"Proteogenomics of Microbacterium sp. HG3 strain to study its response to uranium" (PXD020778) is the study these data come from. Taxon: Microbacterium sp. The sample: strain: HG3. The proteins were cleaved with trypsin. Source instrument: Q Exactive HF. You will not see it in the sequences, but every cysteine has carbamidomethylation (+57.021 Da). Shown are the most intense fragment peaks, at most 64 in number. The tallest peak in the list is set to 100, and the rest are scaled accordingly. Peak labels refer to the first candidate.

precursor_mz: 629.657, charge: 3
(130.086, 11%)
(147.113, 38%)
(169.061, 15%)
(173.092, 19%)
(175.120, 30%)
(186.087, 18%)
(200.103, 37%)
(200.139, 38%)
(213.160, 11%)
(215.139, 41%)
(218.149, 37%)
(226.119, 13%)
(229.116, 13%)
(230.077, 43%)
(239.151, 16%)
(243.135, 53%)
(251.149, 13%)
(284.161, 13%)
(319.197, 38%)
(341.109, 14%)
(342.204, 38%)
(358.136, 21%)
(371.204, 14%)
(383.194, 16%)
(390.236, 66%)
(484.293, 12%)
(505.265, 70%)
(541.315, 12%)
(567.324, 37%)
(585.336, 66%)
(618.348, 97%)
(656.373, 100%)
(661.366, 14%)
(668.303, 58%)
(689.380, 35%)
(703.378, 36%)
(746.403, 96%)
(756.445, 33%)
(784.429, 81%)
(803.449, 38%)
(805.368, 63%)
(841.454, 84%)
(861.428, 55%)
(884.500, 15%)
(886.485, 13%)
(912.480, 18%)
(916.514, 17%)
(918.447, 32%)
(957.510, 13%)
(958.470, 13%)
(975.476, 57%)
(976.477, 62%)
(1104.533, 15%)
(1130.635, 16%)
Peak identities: y1 147.113; y2 218.149; y3 319.197; y4 390.236; y5 505.265; y6 618.348; y7 689.380; y8 746.403; y9 861.428; y10 975.476; b3 371.204; b4 484.293; b5 585.336; b6 656.373; b7 784.429; b8 841.454; b9 912.480; y1-NH3 130.086; y2-H2O 200.139; b2-NH3 239.151; b5-H2O 567.324; b5-H2O++ 284.161; a9 884.500; internal TA 173.092; internal QG 186.087; internal AQ 200.103; internal LT 215.139; internal DL 229.116; internal ND 230.077; internal GAND 358.136; y10 M+1 976.477
Peptide call: VRDLTAQGANDGALDATAK, high
Mods: none; Chemical formula: C77H131N25O30; Calculated mass: 1885.9494 Da; Bonds covered: 16 of 18; Neutral mass: 1885.949 Da